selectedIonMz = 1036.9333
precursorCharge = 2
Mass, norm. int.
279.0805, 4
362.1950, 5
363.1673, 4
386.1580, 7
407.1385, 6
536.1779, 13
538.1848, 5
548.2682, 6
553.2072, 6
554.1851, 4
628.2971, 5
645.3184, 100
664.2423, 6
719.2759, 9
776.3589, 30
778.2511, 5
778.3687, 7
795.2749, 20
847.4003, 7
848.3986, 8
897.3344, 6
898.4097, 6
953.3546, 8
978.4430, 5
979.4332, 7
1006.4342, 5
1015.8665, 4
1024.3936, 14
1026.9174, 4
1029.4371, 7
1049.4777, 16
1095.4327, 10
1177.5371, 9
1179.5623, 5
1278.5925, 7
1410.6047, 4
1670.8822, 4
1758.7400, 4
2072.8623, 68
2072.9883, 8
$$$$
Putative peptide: M(ox)MQEQMTGAAMAMPADTNK
Match confidence: 0.55
Other candidates: MM(ox)QEQMTGAAMAMPADTNK (prob. 0.40)
The fragments leave the site open.
Observed mass: 2071.852 Da
Peak identities for the leading candidate: 645.3184 = y6, 2072.8623 = precursor, 776.3589 = y7, 795.2749 = b6, 1049.4777 = y10, 1024.3936 = b9, 536.1779 = b4, 1095.4327 = b10, 1177.5371 = y12, 953.3546 = b8, 847.4003 = y8, 1278.5925 = y13, 548.2682 = y5, 664.2423 = b5, 407.1385 = b3, 778.2511 = b6-NH3, 628.2971 = y6-NH3, 978.4430 = y9, 279.0805 = b2

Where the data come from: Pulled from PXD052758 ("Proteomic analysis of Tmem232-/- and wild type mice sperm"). Sample origin: Mus musculus. The sample: material: sperm from caudal epididymis; time: 8 weeks old; multiplexed genotypes: Tmem232 knockout and wild type. Digestion enzyme: trypsin. Spectra from timsTOF Pro. Fragments with a clear isotope pattern were recalculated as singly charged ions.